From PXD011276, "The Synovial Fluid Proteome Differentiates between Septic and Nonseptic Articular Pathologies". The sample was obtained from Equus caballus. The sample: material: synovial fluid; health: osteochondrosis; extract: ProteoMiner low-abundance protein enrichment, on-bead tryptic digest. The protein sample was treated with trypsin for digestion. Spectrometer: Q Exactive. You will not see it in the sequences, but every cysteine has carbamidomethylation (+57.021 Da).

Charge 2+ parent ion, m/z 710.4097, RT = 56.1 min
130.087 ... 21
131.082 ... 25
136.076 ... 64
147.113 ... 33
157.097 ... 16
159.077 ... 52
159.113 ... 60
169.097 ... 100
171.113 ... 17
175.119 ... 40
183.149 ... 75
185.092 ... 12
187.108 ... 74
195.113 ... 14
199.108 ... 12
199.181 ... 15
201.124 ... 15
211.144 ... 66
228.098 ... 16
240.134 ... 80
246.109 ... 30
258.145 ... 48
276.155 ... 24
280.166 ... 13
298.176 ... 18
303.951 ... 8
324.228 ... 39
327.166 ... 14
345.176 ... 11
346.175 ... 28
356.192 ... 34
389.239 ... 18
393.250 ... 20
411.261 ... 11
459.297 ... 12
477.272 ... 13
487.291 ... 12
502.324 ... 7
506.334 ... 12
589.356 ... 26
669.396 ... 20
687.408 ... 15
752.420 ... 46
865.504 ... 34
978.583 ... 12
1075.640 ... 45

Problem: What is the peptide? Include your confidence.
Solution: VSASPLLYSLIEK (99%)

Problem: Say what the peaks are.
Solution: 169.097 is b2-H2O | 240.134 is b3-H2O | 183.149 is internal PL-CO | 187.108 is b2 | 211.144 is internal PL | 136.076 is imm. Y | 159.113 is a2 | 159.077 is internal SA | 258.145 is b3 | 752.420 is y6 | 1075.640 is y9 | 324.228 is internal PLL | 865.504 is y7 | 147.113 is y1 | 246.109 is internal SAS | 589.356 is y5 | 131.082 is internal SA-CO | 276.155 is y2 | 130.087 is y1-NH3 | 298.176 is internal SPL | 389.239 is y3 | 228.098 is internal SAS-H2O | 157.097 is internal SP-CO | 201.124 is internal SL | 687.408 is internal PLLYSL | 327.166 is b4-H2O | 477.272 is internal LLYS | 280.166 is internal SPL-H2O | 185.092 is internal SP | 487.291 is internal PLLY | 978.583 is y8 | 345.176 is b4 | 411.261 is internal SPLL | 502.324 is y4

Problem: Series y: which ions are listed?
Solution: y1, y2, y3, y4, y5, y6, y7, y8 and y9.

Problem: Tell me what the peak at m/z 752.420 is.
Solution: Ion y6 is the peak at m/z 752.420: the last 6 residues (YSLIEK), charge 1+.

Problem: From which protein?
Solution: Transferrin receptor protein 1 (TFRC, Q2V905), residues 503 to 515.

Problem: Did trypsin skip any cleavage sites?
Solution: There are none.